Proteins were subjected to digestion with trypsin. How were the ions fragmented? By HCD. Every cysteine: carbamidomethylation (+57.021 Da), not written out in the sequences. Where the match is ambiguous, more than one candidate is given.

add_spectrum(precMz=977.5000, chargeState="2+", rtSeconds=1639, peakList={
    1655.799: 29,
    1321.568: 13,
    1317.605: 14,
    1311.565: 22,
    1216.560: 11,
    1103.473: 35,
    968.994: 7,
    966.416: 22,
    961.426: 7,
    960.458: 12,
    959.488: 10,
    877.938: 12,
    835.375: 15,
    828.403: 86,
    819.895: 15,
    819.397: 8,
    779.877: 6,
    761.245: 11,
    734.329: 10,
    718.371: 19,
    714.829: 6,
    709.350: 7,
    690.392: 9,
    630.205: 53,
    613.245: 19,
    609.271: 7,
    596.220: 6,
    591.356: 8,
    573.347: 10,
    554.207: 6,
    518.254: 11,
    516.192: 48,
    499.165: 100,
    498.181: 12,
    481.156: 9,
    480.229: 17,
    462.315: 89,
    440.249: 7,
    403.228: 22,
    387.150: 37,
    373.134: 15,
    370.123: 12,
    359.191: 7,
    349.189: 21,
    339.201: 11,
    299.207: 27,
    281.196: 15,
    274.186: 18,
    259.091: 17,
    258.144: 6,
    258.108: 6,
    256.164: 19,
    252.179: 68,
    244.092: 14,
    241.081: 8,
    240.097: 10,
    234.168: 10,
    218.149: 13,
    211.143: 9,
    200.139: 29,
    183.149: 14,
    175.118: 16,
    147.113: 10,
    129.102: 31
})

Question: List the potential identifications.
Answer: AKVPLQTLHMTSENQEK (prob. 0.99)

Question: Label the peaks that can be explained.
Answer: 828.40: y14(2+); 1103.47: y9; 129.10: y1-18; 200.14: b2; 1655.80: y14; 299.21: b3; 966.42: y8; 281.20: b3-18; 835.38: y7; 819.90: y14-17(2+); 1317.61: y11; 877.94: y15(2+); 1216.56: y10; 518.25: y4; 339.20: int. PLQ; 147.11: y1; 734.33: y6; 690.39: int. PLQTLH; 819.40: y14-18(2+); 968.99: precursor-17(2+); 440.25: int. PLQT; 779.88: y13(2+); 714.83: y12-17(2+); 258.14: y2-18